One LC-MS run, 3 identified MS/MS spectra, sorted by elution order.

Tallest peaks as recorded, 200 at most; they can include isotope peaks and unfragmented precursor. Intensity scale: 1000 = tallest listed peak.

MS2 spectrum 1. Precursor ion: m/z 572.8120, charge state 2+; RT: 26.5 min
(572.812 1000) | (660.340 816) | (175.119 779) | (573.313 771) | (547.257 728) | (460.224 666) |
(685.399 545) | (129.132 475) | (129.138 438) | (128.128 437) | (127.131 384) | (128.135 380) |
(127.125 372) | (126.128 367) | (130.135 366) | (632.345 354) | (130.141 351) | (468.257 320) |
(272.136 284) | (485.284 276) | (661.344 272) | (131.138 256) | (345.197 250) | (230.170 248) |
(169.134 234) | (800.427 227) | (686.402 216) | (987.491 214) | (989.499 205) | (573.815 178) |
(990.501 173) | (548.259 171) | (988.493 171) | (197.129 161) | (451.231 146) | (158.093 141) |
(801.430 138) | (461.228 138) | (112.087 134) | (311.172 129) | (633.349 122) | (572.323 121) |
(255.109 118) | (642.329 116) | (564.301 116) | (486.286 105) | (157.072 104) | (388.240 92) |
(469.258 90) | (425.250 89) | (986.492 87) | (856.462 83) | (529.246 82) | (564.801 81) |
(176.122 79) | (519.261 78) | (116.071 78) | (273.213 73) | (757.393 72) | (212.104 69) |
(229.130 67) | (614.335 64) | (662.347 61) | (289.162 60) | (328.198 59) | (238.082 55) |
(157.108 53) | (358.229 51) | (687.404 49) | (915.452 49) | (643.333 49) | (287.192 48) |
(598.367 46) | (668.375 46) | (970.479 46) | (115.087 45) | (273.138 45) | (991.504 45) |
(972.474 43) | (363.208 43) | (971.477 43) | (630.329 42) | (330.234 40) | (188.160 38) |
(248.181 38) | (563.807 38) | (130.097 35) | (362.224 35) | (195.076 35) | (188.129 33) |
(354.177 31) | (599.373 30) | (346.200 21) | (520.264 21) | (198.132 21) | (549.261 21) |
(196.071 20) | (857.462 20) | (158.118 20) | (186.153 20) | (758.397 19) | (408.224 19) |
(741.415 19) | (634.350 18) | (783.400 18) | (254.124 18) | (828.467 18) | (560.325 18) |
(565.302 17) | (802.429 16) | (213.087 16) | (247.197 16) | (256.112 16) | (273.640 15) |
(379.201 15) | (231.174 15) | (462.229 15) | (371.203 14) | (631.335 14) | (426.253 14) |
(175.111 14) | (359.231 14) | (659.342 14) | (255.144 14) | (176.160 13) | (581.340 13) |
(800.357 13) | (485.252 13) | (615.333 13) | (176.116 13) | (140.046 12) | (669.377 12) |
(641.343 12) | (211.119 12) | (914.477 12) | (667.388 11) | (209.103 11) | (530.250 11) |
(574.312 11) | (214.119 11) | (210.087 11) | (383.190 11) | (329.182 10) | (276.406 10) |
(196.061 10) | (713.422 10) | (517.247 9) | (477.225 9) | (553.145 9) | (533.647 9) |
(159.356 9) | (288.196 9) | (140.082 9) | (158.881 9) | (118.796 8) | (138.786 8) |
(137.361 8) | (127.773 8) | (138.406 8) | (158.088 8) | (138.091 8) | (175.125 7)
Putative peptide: [TMT6plex]-DDSIPVNR
Posterior probability: 99%
Alternative assignments: none in contention
Cleavages seen: 7 of 7; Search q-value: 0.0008; Taxon: Mus musculus
Labelled peaks: 112.09 imm. R-NH3; 126.13 tag reporter; 127.13 tag reporter; 127.13 tag reporter; 128.13 tag reporter; 128.14 tag reporter; 129.13 tag reporter; 129.14 tag reporter; 130.14 tag reporter; 130.14 tag reporter; 131.14 tag reporter; 157.11 y1-H2O; 158.09 y1-NH3; 169.13 internal PV-CO; 175.12 y1; 176.12 y1 M+1; 197.13 internal PV; 198.13 internal PV M+1; 214.12 internal VN; 230.17 tag ion; 231.17 tag ion M+1; 272.14 y2-NH3; 273.14 y2-NH3 M+1; 289.16 y2; 311.17 internal PVN; 345.20 b1; 346.20 b1 M+1; 371.20 y3-NH3; 460.22 b2; 461.23 b2 M+1; 462.23 b2 M+2; 468.26 y4-NH3; 469.26 y4-NH3 M+1; 485.28 y4; 486.29 y4 M+1; 519.26 a3; 520.26 a3 M+1; 529.25 b3-H2O; 530.25 b3-H2O M+1; 547.26 b3; 548.26 b3 M+1; 549.26 b3 M+2; 563.81 p-H2O++; 564.30 p-NH3++; 564.80 p-NH3++ M+1; 565.30 p-NH3++ M+2; 572.81 p++; 573.31 p++ M+1; 573.82 p++ M+2; 574.31 p++ M+3; 581.34 y5-NH3; 598.37 y5; 599.37 y5 M+1; 632.35 a4; 633.35 a4 M+1; 634.35 a4 M+2; 642.33 b4-H2O; 643.33 b4-H2O M+1; 660.34 b4; 661.34 b4 M+1; 662.35 b4 M+2; 667.39 y6-H2O; 668.38 y6-NH3; 669.38 y6-NH3 M+1; 685.40 y6; 686.40 y6 M+1; 687.40 y6 M+2; 757.39 b5; 758.40 b5 M+1; 783.40 y7-NH3; 800.43 y7; 801.43 y7 M+1; 802.43 y7 M+2; 828.47 a6; 856.46 b6; 857.46 b6 M+1

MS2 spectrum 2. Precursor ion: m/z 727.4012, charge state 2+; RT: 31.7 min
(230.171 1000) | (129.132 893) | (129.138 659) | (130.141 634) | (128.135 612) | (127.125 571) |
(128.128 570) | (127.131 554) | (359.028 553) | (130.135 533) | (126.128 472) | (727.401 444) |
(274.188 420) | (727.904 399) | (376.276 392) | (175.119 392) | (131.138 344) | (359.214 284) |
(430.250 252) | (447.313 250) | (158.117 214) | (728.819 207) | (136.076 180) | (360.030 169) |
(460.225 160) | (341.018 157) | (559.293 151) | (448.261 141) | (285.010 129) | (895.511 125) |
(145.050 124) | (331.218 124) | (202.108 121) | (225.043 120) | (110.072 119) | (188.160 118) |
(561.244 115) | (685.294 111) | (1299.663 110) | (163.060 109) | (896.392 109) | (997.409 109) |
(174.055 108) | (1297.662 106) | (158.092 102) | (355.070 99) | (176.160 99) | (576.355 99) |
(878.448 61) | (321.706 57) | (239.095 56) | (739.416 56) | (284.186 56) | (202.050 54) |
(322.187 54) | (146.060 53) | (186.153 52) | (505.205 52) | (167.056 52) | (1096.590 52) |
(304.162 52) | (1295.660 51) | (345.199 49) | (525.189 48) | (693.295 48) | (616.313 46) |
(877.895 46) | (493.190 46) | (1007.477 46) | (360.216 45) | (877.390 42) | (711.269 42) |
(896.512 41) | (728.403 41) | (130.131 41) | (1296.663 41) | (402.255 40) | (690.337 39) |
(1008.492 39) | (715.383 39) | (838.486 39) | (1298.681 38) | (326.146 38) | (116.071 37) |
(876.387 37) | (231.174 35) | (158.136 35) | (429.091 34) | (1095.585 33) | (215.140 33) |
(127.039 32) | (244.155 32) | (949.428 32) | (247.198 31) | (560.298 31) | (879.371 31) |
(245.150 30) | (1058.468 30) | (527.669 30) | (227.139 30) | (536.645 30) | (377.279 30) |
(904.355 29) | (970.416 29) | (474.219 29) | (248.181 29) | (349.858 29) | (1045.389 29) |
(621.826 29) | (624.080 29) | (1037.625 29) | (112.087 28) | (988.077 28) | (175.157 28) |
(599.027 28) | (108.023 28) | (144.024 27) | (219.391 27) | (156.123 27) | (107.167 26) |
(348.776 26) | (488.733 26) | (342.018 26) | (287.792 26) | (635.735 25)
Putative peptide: [TMT6plex]-EAEGVYEAK[TMT6plex]
Posterior probability: 99%
Alternative assignments: none in contention
Cleavages seen: 8 of 8; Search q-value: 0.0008; Taxon: Mus musculus
Labelled peaks: 126.13 tag reporter; 127.13 tag reporter; 127.13 tag reporter; 128.13 tag reporter; 128.14 tag reporter; 129.13 tag reporter; 129.14 tag reporter; 130.13 tag reporter; 130.14 tag reporter; 130.14 tag reporter; 131.14 tag reporter; 136.08 imm. Y; 230.17 tag ion; 231.17 tag ion M+1; 331.22 a1; 359.21 b1; 360.22 b1 M+1; 376.28 y1; 377.28 y1 M+1; 402.26 a2; 430.25 b2; 447.31 y2; 448.26 y6++; 559.29 b3; 560.30 b3 M+1; 576.36 y3; 616.31 b4; 715.38 b5; 727.40 p++; 727.90 p++ M+1; 728.40 p++ M+2; 739.42 y4; 838.49 y5; 878.45 b6; 895.51 y6; 896.51 y6 M+1; 1095.59 y8

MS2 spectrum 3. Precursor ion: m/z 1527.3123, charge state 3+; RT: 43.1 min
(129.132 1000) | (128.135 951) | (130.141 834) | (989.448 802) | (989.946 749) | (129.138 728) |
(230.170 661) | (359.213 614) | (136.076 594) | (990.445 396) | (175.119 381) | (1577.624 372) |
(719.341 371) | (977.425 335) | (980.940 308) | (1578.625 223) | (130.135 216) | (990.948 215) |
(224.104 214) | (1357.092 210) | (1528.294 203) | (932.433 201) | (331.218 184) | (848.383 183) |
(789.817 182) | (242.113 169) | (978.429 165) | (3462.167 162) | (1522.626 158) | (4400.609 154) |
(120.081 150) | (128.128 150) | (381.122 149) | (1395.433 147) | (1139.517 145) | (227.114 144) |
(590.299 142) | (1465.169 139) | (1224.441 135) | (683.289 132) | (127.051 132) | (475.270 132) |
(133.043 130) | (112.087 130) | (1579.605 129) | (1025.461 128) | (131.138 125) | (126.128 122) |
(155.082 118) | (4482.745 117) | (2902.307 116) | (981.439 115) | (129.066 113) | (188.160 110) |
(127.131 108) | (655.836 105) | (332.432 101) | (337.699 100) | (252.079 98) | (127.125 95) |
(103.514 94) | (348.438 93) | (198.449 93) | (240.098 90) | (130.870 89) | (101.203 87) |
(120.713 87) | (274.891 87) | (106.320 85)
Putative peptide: [TMT6plex]-EGSSEEESREVTGQQDAQEYENYQPGSLC[Carbamidomethyl]GYC[Carbamidomethyl]SFC[Carbamidomethyl]NR
Posterior probability: 90%
Alternative assignments: none in contention
Cleavages seen: 9 of 36; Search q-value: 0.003; Taxon: Mus musculus
Labelled peaks: 112.09 imm. R-NH3; 120.08 imm. F; 126.13 tag reporter; 127.13 tag reporter; 127.13 tag reporter; 128.13 tag reporter; 128.14 tag reporter; 129.13 tag reporter; 129.14 tag reporter; 130.14 tag reporter; 130.14 tag reporter; 131.14 tag reporter; 133.04 imm. C(cam); 136.08 imm. Y; 155.08 internal PG; 175.12 y1; 224.10 internal PGS-H2O; 230.17 tag ion; 242.11 internal PGS; 331.22 a1; 359.21 b1; 381.12 internal C[Carbamidomethyl]GY; 475.27 a3; 590.30 b4; 683.29 y5; 719.34 b5; 848.38 b6; 977.43 b7; 978.43 b7 M+1; 980.94 b16-NH3++; 981.44 b16-NH3++ M+1; 989.45 b16++; 989.95 b16++ M+1; 990.45 b16++ M+2; 990.95 b16++ M+3; 1577.62 y13; 1578.63 y13 M+1

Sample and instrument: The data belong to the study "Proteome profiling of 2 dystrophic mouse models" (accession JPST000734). Organism(s): Mus musculus. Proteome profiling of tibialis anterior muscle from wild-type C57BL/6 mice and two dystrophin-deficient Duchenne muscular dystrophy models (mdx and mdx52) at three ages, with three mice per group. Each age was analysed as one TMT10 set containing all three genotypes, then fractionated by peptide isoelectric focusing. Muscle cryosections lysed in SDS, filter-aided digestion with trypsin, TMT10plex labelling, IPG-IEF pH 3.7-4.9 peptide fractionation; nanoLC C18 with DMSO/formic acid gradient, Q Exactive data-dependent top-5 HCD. Experimental condition: strain: C57BL/6 background; material: tibialis anterior muscle; health: mixed: healthy and Duchenne muscular dystrophy models; multiplexed genotypes: wild type, mdx, mdx52 (3 mice each); fraction: IEF fraction 14. The digesting enzyme was trypsin. Instrument: Q Exactive, HCD.